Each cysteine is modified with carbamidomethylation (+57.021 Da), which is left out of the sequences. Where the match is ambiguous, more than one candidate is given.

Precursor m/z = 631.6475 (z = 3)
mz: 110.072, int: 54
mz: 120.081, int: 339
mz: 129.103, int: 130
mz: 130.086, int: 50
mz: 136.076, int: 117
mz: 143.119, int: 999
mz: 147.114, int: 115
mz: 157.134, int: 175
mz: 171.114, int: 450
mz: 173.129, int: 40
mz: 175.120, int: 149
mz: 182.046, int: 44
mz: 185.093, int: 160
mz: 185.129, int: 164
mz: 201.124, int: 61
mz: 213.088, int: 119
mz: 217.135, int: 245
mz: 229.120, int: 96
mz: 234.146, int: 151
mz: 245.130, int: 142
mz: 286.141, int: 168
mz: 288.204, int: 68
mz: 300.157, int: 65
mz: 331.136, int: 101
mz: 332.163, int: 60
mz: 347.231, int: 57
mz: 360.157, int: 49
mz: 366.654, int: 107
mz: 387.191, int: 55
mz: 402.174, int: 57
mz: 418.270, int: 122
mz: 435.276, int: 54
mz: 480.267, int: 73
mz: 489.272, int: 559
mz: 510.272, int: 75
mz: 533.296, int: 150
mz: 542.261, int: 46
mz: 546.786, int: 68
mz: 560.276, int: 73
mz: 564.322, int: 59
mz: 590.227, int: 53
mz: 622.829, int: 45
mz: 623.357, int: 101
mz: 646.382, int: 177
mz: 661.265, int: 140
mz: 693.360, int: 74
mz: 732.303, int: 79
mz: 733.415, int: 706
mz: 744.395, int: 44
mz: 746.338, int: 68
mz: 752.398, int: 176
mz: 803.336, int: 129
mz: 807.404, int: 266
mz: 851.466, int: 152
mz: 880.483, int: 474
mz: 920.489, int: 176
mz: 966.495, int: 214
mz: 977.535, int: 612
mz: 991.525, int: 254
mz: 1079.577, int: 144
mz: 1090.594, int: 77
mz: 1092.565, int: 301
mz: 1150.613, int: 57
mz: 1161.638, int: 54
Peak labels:
| m/z | ion |
|---|---|
| 175.120 | y1 |
| 288.204 | y2 |
| 435.276 | y3 |
| 564.322 | y4 |
| 693.360 | y5 |
| 807.404 | y6 |
| 920.489 | y7 |
| 991.525 | y8 |
| 1090.594 | y9 |
| 1161.638 | y10 |
| 590.227 | b6 |
| 661.265 | b7 |
| 732.303 | b8 |
| 803.336 | b9 |
| 120.081 | immonium F |
Best match: DM[Oxidation]AGAQAAAVALNEEFLR
ID confidence: firm, 99%
Formula: C80H129N23O28S
Monoisotopic mass: 1891.9098 Da
Bonds covered: 12 of 17
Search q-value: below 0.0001
Source protein: Desmoglein-2 (DSG2, Q14126)
Species: Homo sapiens
Observed mass: 1891.921 Da

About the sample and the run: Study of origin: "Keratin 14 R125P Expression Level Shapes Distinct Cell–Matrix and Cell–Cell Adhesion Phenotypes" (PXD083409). Sample origin: Homo sapiens. Experimental condition: material: integrin adhesion complexes from keratinocytes; time: 72 h culture; extract: DTBP-crosslinked integrin adhesion complex isolation, in-gel trypsin digestion. The proteins were cleaved with trypsin. Instrument: Q Exactive HF.